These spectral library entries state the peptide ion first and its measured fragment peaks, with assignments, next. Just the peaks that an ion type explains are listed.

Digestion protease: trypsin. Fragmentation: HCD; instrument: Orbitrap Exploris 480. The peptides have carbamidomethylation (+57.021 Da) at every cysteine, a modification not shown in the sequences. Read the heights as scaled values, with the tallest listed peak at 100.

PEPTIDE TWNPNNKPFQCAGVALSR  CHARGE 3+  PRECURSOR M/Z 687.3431
[101.071,12] "Q immonium", [120.081,10] "F immonium", [129.066,26] "AG internal", [159.092,10] "W immonium",
[175.119,7] "y1", [212.103,11] "NP internal", [228.134,9] "AGV internal", [260.139,86] "a2",
[288.134,80] "b2", [301.130,8] "WN internal", [326.146,11] "NPN internal", [402.178,12] "b3",
[446.273,16] "y4", [454.241,17] "PNNK internal", [553.619,7] "y15+++", [602.364,24] "y6",
[667.356,8] "y12++", [673.401,17] "y7", [724.379,10] "y13++", [781.398,12] "y14++",
[821.415,14] "y15-NH3++", [829.926,100] "y15++", [833.431,23] "y8", [878.438,18] "y16-NH3++",
[886.949,53] "y16++", [961.492,8] "y9", [1108.556,6] "y10", [1205.612,94] "y11"
Estimated probability: 99%

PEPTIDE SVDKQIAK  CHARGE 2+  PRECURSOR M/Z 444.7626
[101.071,3] "Q immonium", [129.102,37] "y1-H2O", [130.087,16] "y1-NH3", [147.113,28] "y1",
[159.113,100] "a2", [187.108,23] "b2", [200.139,3] "y2-H2O", [201.123,3] "y2-NH3",
[218.150,13] "y2", [244.129,6] "DK internal", [294.197,2] "y5++", [302.134,4] "b3",
[331.235,5] "y3", [351.711,13] "y6++", [372.188,4] "DKQ internal", [401.245,11] "y7++",
[430.226,3] "b4", [435.759,3] "precursor-H2O++", [441.282,2] "y4-H2O", [442.269,3] "y4-NH3",
[459.294,6] "y4", [485.271,7] "DKQI internal", [540.282,4] "b5-H2O", [558.287,10] "b5",
[587.389,13] "y5", [671.375,10] "b6", [684.406,4] "y6-H2O", [685.393,3] "y6-NH3",
[702.415,76] "y6", [742.411,8] "b7"
Estimated probability: 99%

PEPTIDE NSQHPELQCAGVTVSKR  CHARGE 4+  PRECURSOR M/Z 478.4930
[101.071,44] "Q immonium", [102.055,43] "E immonium", [110.071,34] "H immonium", [133.043,44] "C(cam) immonium",
[175.119,39] "y1", [289.097,13] "CAG internal", [295.685,34] "y5++", [373.730,38] "y7++",
[390.248,34] "y3", [409.247,42] "y8++", [473.987,17] "precursor-H2O++++", [544.285,14] "y10-H2O++",
[544.783,46] "y10-NH3++", [553.290,14] "y10++", [590.363,100] "y5", [599.642,15] "y16+++",
[689.429,16] "y6", [722.885,41] "y13++", [746.457,53] "y7", [817.498,18] "y8",
[977.524,11] "y9"
Estimated probability: 99%